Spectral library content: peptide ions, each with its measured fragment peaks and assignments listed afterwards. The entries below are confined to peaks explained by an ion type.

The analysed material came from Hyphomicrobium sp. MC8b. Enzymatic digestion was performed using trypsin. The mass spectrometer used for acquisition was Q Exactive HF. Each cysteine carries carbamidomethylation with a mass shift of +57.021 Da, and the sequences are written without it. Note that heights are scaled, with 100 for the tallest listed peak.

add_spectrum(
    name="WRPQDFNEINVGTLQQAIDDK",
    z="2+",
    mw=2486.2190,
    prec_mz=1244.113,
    m_z=[244.130, 262.140, 272.158, 313.186, 326.161, 328.159, 341.145, 343.188, 441.243, 568.303, 585.305, 650.807, 683.326, 700.344, 731.300, 830.392, 1031.534, 1045.488, 1070.540, 1071.533, 1073.479, 1088.556, 1158.562, 1186.564, 1235.615, 1283.592, 1300.609, 1371.680, 1399.673, 1414.762, 1456.698, 1804.897, 2145.036, 2146.029],
    height=[10, 69, 15, 10, 86, 17, 14, 74, 11, 16, 13, 10, 100, 10, 10, 16, 18, 24, 9, 10, 95, 68, 23, 73, 29, 13, 73, 80, 76, 18, 38, 18, 13, 22],
    assignment=["y2-H2O+", "y2+", "int. GTL", "int. QAI", "b2-NH3+", "int. QQA", "int. PQD", "b2+", "int. LQQA", "b4+", "y11-H2O++", "b10++", "b5+", "b11++", "int. PQDFNE", "b6+", "y9+", "a8+", "y10-H2O+", "y10-NH3+", "b8+", "y10+", "a9+", "b9+", "precursor-NH3++", "b10-NH3+", "b10+", "a11+", "b11+", "y13+", "b12+", "y16+", "y19+", "y19+ 13C"]
)
Assignment confidence: 99%

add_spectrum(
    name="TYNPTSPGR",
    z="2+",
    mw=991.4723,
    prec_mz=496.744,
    m_z=[70.066, 74.061, 87.056, 112.087, 136.076, 175.118, 212.104, 232.142, 237.123, 265.119, 278.114, 307.666, 312.167, 329.194, 416.224, 517.275, 596.317, 597.300, 614.326, 728.371],
    height=[23, 14, 17, 4, 82, 15, 3, 4, 100, 14, 5, 9, 15, 17, 11, 11, 3, 2, 56, 21],
    assignment=["imm(P)", "a1+", "imm(N)", "imm(R-NH3)", "imm(Y)", "y1+", "int. NP", "y2+", "a2+", "b2+", "int. YN", "y6++", "y3-NH3+", "y3+", "y4+", "y5+", "y6-H2O+", "y6-NH3+", "y6+", "y7+"]
)
Assignment confidence: 99%